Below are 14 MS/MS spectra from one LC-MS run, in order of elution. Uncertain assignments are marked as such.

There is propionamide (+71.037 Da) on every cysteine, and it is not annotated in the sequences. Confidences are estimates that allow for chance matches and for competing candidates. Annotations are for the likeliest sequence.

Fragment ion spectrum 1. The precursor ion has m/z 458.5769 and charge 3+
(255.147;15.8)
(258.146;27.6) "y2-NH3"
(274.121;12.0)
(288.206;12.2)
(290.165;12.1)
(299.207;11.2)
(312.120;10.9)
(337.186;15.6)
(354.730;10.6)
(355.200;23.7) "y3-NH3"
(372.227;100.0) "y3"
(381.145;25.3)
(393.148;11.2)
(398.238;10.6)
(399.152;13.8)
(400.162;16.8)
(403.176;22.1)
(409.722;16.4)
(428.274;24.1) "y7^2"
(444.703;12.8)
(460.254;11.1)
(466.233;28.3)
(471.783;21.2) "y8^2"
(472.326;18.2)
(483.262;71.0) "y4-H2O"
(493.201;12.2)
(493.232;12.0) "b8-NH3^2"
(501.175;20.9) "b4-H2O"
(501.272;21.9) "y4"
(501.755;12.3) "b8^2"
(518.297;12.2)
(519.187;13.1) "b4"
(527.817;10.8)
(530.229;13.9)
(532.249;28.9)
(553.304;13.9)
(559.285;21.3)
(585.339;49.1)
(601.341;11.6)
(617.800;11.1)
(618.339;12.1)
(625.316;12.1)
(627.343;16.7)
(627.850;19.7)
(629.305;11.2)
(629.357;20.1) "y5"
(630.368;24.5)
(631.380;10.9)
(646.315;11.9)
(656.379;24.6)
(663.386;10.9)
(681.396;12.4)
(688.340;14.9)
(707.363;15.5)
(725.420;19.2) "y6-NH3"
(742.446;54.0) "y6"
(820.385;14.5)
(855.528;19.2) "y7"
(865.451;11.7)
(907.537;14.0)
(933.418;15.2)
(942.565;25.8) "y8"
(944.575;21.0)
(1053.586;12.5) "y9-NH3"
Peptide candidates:
#1 CEQSLLKEPQK	99%
Calculated mass: 1372.7021 Da; Precursor error: +5.0 ppm; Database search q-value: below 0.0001

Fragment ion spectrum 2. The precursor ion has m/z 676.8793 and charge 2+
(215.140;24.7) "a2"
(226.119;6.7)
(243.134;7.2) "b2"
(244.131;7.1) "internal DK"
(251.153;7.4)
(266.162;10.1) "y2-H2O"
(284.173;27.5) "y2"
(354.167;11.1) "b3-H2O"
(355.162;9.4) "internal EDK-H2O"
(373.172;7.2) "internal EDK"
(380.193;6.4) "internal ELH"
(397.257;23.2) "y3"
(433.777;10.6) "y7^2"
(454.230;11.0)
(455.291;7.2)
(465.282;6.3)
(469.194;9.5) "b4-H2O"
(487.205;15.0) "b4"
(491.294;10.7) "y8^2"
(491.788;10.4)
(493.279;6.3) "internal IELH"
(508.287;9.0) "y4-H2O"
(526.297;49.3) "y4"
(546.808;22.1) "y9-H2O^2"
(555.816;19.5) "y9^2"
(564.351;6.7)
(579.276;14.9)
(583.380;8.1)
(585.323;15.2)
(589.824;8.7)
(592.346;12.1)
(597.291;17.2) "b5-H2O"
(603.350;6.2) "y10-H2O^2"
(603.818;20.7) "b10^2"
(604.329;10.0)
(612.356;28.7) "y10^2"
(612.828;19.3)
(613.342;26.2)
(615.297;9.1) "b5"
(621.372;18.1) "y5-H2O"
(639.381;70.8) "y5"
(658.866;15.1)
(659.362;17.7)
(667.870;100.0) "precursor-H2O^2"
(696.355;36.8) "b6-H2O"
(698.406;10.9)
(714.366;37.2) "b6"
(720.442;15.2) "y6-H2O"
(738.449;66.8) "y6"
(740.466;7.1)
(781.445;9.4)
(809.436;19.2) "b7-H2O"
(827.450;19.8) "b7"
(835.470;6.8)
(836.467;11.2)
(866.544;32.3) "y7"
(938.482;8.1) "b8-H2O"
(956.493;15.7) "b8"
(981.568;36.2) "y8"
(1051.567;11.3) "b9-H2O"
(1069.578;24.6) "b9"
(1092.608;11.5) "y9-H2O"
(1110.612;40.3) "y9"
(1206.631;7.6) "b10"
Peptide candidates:
#1 ELEDKVIELHK	99%
Calculated mass: 1351.7347 Da; Precursor error: +6.9 ppm; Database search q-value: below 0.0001

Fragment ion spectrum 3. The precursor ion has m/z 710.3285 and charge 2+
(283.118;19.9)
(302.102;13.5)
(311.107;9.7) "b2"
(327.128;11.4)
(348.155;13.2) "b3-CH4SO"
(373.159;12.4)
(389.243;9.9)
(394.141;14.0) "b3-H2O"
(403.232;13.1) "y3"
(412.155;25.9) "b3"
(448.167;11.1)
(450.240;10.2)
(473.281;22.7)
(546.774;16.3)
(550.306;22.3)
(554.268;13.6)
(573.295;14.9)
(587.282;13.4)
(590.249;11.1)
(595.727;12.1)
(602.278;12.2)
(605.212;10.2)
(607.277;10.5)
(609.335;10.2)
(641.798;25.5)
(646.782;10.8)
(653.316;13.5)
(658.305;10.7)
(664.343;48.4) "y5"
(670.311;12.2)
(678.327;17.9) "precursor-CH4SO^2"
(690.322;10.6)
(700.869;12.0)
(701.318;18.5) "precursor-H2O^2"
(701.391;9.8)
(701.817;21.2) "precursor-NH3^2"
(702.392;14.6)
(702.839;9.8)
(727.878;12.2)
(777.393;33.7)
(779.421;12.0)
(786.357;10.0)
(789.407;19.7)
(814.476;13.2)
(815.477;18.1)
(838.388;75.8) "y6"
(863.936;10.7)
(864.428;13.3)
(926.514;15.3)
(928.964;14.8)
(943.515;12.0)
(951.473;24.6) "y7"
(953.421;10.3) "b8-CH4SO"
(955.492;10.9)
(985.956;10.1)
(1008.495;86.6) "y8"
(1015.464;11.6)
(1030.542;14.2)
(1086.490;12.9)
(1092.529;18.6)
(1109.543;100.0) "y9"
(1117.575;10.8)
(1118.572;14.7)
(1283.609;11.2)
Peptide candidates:
#1 M(+15.99)YTGLCNFVER	99%
Calculated mass: 1418.6323 Da; Precursor error: +7.2 ppm; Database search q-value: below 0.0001

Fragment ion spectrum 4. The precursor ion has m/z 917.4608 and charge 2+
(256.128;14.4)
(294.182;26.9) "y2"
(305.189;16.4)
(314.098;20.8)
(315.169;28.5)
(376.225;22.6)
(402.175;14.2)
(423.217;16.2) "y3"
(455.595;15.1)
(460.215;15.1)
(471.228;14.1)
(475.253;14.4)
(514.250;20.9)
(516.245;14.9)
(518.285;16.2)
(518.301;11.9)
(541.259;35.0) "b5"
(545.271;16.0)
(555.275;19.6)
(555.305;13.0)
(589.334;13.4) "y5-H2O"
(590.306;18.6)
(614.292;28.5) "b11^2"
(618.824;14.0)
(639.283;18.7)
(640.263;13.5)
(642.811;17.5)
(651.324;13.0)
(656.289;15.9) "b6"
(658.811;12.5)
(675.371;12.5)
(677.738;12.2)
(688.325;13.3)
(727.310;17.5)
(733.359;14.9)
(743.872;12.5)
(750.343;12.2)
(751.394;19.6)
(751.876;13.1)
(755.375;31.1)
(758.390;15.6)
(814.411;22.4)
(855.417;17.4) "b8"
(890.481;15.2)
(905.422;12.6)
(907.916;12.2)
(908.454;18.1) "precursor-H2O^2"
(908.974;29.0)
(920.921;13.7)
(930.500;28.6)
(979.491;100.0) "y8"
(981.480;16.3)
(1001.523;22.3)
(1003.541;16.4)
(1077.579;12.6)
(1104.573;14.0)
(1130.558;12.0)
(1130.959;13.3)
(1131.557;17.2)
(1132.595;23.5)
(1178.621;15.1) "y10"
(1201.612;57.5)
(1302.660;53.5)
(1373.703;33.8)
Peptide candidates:
#1 (-17.03)-QLTSQDAKPTCLAEFK	75%
#2 something else	25%

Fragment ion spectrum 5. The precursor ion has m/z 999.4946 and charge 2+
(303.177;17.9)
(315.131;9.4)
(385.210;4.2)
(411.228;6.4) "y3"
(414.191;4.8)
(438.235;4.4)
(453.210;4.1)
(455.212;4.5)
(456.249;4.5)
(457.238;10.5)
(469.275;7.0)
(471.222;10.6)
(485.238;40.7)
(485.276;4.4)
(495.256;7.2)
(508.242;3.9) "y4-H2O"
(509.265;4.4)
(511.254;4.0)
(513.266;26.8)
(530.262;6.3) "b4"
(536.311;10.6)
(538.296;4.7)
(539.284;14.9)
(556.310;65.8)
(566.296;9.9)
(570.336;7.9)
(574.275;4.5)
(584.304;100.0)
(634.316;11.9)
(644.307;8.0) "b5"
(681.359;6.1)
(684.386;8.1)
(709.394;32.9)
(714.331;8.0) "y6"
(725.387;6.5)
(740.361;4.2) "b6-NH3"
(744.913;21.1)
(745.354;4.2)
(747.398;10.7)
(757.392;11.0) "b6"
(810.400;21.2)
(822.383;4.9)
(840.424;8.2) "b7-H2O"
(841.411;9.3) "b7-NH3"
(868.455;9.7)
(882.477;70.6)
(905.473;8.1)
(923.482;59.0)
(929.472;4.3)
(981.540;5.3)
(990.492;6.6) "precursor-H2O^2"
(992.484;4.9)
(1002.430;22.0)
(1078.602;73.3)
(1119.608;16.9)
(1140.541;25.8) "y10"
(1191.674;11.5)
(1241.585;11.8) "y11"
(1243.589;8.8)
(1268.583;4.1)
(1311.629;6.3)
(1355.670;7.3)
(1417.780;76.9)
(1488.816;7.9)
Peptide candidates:
#1 LEICNLTPDTLTSDTYK	90%
Calculated mass: 1996.9663 Da; Precursor error: +4.2 ppm; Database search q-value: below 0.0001

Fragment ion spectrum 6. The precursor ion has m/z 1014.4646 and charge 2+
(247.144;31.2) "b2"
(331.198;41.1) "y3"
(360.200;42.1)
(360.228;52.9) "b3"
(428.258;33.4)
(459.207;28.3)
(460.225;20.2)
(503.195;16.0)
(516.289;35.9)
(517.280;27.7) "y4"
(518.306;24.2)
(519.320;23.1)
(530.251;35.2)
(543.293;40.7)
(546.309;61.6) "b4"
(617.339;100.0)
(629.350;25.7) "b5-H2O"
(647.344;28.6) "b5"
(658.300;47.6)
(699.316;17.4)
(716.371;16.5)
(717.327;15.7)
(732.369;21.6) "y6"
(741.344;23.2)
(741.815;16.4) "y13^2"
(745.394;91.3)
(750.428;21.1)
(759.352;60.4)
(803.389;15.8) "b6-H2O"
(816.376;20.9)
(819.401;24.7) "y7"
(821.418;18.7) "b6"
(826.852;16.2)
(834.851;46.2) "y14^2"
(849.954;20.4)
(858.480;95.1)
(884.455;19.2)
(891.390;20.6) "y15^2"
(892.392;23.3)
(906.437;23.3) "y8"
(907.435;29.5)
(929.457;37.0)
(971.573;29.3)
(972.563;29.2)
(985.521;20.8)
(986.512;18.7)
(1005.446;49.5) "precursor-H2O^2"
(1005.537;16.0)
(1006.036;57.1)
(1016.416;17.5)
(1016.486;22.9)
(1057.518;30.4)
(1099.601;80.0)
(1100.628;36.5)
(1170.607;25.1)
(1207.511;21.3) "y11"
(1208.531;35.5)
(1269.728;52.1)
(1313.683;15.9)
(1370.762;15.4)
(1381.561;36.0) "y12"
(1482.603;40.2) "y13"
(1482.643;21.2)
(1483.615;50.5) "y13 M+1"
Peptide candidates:
#1 VFIWTCDDASSNTWSPK	99%
Calculated mass: 2026.9095 Da; Precursor error: +2.5 ppm; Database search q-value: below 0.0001
Likely also present: SELEAQTGLQILQTGVGQR (2+), giving y3 360.200, b4 459.207, y5 516.289, y6 617.339, y7 745.394, b7 759.352, b8 816.376, y8 858.480, b9 929.457, b10 1057.518, b11 1170.607, y12 1269.728

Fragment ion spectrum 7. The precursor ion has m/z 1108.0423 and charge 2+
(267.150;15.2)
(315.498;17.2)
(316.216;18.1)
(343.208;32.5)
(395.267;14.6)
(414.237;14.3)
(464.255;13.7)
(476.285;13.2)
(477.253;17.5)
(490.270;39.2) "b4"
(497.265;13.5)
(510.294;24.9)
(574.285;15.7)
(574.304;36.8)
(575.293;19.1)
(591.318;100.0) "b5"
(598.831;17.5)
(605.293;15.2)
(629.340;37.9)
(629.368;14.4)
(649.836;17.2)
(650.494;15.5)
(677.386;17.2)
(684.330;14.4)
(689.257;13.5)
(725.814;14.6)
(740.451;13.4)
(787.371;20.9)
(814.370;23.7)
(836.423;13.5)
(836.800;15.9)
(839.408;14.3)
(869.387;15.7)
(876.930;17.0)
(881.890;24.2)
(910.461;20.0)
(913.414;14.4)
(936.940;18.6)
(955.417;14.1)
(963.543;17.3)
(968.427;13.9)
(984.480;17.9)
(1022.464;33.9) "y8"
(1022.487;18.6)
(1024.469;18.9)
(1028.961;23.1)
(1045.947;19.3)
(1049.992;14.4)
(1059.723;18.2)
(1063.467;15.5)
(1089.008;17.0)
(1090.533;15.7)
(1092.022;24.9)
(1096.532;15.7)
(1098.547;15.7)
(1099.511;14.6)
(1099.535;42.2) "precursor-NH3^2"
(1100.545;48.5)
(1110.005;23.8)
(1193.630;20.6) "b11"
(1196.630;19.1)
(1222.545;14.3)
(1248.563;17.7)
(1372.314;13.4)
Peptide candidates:
#1 QTLFTPSYGVVPCCTSLEK	60%
#2 something else	40%

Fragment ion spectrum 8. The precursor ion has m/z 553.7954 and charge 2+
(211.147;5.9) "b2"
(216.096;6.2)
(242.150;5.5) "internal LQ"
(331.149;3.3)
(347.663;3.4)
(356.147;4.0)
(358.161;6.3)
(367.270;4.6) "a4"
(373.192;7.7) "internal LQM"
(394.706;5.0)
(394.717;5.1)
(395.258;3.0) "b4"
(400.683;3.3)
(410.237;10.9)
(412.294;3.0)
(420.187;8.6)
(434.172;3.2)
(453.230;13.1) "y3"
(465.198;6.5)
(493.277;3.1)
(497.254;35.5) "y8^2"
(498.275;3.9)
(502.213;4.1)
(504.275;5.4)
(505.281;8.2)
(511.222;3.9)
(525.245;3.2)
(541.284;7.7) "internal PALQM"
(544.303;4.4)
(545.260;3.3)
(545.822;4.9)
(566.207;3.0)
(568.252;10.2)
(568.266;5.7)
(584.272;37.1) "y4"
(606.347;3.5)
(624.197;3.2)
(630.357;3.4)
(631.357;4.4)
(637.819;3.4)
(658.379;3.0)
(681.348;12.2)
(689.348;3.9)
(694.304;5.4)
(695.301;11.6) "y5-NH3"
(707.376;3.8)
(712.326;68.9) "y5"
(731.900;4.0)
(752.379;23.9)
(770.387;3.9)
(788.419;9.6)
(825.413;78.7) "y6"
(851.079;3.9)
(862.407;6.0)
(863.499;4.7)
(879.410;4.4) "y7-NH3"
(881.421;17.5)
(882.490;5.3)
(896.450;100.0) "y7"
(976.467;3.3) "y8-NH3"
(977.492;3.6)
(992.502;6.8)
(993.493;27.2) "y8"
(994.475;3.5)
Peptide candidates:
#1 LPALQMFMR	99%
Calculated mass: 1105.5776 Da; Precursor error: -1.3 ppm; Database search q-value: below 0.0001

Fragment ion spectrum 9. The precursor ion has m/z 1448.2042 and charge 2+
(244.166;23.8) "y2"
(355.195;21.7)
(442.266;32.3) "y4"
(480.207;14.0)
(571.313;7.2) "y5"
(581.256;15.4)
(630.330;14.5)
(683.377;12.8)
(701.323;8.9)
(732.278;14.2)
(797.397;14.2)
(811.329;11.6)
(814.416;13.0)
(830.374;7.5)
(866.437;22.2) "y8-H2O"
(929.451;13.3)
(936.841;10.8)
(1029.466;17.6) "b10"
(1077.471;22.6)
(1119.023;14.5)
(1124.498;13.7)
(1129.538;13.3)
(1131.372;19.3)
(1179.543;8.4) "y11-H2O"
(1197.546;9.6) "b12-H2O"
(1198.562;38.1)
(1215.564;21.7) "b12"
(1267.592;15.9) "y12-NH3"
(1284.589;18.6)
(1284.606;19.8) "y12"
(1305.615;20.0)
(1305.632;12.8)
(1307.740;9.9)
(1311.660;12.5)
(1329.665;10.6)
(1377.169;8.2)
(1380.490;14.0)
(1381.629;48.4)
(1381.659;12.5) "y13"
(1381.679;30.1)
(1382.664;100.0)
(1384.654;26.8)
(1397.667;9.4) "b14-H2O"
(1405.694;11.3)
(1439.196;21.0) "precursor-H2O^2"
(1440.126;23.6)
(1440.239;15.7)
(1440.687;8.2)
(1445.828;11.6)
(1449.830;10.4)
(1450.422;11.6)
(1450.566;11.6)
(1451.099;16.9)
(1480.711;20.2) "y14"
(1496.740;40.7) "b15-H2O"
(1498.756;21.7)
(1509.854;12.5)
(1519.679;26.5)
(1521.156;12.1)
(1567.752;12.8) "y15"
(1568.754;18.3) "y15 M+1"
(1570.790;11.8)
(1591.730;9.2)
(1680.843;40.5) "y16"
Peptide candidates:
#1 SLSPEDAESLSVLSVPSPDTANQEPTPK	90%
Calculated mass: 2894.4033 Da; Precursor error: -3.3 ppm; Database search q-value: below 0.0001

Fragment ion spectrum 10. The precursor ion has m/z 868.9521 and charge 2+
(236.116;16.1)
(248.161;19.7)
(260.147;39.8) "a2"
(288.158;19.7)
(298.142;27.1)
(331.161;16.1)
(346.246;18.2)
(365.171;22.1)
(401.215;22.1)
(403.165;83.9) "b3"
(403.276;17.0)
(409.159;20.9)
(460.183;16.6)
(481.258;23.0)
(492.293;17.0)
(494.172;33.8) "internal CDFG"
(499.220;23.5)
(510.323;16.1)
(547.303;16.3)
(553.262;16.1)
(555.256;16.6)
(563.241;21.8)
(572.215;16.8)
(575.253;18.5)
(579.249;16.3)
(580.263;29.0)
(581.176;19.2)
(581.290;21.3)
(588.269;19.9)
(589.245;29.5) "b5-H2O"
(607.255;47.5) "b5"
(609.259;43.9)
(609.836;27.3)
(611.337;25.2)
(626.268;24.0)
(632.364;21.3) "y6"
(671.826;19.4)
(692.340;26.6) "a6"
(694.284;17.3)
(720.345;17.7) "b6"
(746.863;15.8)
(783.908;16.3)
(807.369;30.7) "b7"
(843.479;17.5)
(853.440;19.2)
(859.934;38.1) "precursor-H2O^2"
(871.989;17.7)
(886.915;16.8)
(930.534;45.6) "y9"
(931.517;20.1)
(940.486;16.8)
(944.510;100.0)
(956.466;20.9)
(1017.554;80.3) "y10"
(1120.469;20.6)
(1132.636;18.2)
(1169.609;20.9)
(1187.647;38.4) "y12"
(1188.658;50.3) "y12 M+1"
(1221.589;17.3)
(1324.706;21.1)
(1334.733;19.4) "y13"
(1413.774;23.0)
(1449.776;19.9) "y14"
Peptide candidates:
#1 LCDFGISGQLVDSIAK	90%
Calculated mass: 1735.8815 Da; Precursor error: +4.7 ppm; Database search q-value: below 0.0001

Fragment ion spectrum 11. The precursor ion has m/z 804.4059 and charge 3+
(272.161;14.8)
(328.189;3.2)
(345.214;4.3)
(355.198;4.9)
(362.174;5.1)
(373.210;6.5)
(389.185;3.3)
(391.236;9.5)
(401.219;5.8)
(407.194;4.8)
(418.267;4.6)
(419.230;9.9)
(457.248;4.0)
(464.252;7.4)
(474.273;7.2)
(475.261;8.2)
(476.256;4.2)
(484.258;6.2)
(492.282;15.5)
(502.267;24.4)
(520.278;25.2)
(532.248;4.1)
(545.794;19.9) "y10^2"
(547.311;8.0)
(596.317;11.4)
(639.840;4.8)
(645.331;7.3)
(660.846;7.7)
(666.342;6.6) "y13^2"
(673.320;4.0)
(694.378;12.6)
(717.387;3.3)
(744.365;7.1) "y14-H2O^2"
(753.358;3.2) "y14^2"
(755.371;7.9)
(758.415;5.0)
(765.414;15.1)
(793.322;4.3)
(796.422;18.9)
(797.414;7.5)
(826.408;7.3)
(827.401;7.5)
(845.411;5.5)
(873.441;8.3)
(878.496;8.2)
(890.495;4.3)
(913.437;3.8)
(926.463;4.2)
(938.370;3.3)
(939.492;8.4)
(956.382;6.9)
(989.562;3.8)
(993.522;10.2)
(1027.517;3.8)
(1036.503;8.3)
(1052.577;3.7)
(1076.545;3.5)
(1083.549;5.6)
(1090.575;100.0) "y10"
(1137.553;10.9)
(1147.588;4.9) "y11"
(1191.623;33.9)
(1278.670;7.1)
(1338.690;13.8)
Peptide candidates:
#1 ETTFNSLLCPSGGEVSEELSLK	45%
#2 something else	55%

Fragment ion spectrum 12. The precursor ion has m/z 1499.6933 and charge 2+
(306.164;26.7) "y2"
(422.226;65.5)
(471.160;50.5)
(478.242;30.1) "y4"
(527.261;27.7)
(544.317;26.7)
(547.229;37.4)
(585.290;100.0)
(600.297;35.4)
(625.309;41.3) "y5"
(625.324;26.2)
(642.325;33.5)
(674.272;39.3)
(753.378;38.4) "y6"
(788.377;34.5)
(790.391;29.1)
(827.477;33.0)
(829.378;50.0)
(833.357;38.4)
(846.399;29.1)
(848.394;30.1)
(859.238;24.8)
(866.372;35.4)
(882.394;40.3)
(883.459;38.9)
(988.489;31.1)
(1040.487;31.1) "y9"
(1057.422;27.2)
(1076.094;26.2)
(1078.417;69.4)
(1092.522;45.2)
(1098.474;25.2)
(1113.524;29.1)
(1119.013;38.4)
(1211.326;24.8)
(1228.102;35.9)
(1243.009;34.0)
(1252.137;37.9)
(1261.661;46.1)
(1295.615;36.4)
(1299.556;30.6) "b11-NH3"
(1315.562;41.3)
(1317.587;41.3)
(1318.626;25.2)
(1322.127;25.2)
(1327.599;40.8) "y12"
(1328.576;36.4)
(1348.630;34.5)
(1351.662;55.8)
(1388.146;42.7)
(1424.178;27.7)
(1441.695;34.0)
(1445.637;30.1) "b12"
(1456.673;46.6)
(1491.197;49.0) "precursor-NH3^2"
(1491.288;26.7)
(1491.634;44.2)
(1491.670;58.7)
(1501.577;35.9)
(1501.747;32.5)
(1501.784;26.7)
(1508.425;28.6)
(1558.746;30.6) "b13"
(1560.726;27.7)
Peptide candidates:
#1 QVEVDAQQCMLEILDTAGTEQFTAMR	90%
Calculated mass: 2997.3882 Da; Precursor error: -5.4 ppm; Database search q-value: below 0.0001

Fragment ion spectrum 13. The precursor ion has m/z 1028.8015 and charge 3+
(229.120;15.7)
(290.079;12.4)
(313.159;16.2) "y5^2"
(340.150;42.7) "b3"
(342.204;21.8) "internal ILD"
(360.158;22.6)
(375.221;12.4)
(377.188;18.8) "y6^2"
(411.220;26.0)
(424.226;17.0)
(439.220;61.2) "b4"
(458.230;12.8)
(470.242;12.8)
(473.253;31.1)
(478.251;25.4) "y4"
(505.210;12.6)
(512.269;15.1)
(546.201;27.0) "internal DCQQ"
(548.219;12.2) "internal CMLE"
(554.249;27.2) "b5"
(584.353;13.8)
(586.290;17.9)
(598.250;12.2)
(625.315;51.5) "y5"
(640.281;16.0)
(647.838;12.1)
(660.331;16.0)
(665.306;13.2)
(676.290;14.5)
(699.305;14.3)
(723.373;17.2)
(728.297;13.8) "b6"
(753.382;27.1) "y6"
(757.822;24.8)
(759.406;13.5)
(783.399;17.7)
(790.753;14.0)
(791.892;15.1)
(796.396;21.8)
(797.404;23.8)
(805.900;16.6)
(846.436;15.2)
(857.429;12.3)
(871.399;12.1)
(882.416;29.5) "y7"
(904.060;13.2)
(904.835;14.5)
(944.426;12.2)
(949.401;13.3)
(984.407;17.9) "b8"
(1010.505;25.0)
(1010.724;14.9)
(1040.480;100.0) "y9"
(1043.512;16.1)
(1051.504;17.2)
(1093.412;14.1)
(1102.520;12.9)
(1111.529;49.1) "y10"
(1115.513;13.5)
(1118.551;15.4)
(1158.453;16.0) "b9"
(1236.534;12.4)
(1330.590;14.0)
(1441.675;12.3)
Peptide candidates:
#1 (-17.03)-QVEVDCQQCMLEILDTAGTEQFTAMR	90%
Calculated mass: 3083.3708 Da; Precursor error: +3.8 ppm; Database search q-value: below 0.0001

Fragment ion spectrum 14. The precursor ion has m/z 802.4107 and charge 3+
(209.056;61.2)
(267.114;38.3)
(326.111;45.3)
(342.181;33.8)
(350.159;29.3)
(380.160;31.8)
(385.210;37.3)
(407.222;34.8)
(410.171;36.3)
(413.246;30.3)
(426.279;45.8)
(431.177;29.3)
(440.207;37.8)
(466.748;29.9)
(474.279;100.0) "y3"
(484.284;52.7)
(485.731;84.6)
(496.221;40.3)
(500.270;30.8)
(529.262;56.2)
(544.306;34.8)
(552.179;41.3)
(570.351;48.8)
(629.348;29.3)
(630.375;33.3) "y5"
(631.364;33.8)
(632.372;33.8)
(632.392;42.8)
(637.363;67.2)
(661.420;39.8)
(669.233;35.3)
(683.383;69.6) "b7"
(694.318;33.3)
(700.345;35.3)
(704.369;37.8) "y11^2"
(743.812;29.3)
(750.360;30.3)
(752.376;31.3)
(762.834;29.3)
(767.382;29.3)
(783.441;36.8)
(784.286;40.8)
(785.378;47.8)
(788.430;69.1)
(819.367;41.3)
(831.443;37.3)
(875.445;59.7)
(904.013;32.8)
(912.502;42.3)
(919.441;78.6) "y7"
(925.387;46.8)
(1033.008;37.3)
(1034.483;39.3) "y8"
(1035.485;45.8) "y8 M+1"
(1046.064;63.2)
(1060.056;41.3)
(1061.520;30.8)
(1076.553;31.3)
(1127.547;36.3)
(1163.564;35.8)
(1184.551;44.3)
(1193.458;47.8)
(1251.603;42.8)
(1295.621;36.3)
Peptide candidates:
#1 AQALLADVDTLLFDCDGVLWR	90%
Calculated mass: 2404.2097 Da; Precursor error: +0.2 ppm; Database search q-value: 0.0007

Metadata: The material is from Homo sapiens. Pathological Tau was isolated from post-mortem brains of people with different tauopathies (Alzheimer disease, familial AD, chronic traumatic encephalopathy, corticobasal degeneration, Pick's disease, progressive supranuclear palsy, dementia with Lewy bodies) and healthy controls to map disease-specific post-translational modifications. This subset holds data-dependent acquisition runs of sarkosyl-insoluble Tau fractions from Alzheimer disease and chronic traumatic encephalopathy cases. Sample conditions: material: cerebral cortex; clinical group: Alzheimer disease; extract: sarkosyl-insoluble fraction. Digest: trypsin. Source instrument: timsTOF Pro.